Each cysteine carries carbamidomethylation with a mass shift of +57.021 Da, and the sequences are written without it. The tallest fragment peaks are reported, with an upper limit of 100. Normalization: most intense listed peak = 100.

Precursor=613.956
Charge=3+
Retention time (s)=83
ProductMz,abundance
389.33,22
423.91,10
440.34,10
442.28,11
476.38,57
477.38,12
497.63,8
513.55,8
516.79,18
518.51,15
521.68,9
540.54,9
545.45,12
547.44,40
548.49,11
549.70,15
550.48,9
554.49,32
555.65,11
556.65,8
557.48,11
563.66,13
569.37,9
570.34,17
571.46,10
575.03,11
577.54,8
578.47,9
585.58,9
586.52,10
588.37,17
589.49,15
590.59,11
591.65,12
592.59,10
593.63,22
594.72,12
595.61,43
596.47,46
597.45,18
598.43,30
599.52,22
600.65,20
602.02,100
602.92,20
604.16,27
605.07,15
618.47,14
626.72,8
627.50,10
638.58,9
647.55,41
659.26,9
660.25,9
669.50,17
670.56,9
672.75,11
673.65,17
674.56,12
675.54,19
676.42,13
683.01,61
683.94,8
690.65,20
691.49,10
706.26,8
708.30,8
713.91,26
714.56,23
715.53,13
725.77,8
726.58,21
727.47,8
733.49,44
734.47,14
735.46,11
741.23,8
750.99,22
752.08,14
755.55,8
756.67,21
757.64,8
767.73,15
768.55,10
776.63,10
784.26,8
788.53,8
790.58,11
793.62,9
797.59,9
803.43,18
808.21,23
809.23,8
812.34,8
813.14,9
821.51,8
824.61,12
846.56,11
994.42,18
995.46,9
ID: ESGWQGYWIDAASTLR 99%
PTMs: none | Chemical formula: C83H118N22O26 | Theoretical neutral mass: 1838.8588 Da | Intensity explained: 31% | Backbone bonds with an ion: 10 of 15 | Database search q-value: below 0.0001 | Neutral mass: 1838.846 Da
What each peak is: 389.33 y3, 423.91 y8 2+, 442.28 b4-H2O, 476.38 y4, 477.38 y4 isotope, 547.44 y5, 548.49 y5 isotope, 554.49 b9 2+, 570.34 b5-H2O, 588.37 b5, 598.43 y10 2+, 618.47 y6, 647.55 b11 2+, 683.01 b12 2+, 726.58 b13 2+, 733.49 y7, 734.47 y7 isotope, 784.26 y13 2+, 812.34 y14 2+, 846.56 y8, 994.42 b8, 995.46 b8 isotope

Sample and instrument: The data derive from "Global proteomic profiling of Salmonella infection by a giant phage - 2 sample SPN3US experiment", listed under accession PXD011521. The proteins underwent trypsin digestion. Instrument: LTQ Orbitrap Velos. Fragment masses are of low resolution, good to about 0.5 m/z.